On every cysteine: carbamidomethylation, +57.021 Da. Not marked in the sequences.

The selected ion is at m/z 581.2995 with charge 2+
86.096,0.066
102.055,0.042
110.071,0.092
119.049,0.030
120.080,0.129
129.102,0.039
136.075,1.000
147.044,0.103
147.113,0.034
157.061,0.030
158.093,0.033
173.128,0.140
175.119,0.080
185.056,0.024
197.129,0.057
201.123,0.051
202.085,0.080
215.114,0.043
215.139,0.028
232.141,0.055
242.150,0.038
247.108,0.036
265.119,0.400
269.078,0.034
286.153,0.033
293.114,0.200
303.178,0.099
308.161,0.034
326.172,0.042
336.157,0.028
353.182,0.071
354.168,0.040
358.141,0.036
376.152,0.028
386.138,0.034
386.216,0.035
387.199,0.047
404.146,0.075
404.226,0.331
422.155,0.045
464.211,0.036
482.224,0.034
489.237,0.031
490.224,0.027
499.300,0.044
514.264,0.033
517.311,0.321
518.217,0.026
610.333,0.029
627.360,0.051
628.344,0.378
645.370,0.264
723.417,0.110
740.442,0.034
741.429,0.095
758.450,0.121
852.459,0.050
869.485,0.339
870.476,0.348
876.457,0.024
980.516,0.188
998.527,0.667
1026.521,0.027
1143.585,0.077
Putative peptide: YEE[Dehydrated]LQITAGR
Reliability: 90%
Elemental formula: C51H80N14O17; Calculated monoisotopic mass: 1160.5826 Da; Precursor mass error: +1.6 ppm; Bonds covered: 9 of 9; Precursor neutral mass: 1160.584 Da; Stretches of unproven order: none
Matched peaks: y(1) = 175.119, y(2) = 232.141, y(3) = 303.178, y(4) = 404.226, y(5) = 517.311, y(6) = 645.370, y(7) = 758.450, y(8) = 869.485, y(9) = 998.527, b(2) = 293.114, b(3) = 404.146, y(1)-NH3 = 158.093, y(2)-NH3 = 215.114, y(3)-NH3 = 286.153, y(4)-H2O = 386.216, y(4)-NH3 = 387.199, y(5)-H2O = 499.300, y(6)-H2O = 627.360, y(6)-NH3 = 628.344, y(7)-H2O = 740.442, y(7)-NH3 = 741.429, y(8)-NH3 = 852.459, y(9)-H2O = 980.516, b(3)-H2O = 386.138, a(2) = 265.119, a(3) = 376.152, internal IT-H2O = 197.129, internal IT = 215.139, internal LQ = 242.150, internal EE[Dehydrated]L-H2O = 336.157, internal E[Dehydrated]LQ = 353.182, internal EE[Dehydrated]L = 354.168, internal EE[Dehydrated]LQ = 482.224, L/I immonium = 86.096, E immonium = 102.055, Y immonium = 136.075

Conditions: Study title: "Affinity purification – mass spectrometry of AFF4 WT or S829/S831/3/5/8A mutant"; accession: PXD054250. Sample source (organism): Homo sapiens. The sample: strain: HEK293T; material: cells; treatment: insulin; dose: 100 nM; time: 30 min; extract: anti-FLAG immunoprecipitation. The proteins were cleaved with trypsin. Acquisition instrument: Orbitrap Fusion Lumos. Peaks come from MaxQuant's processed lists, in which most multiply charged fragments are given as 1+.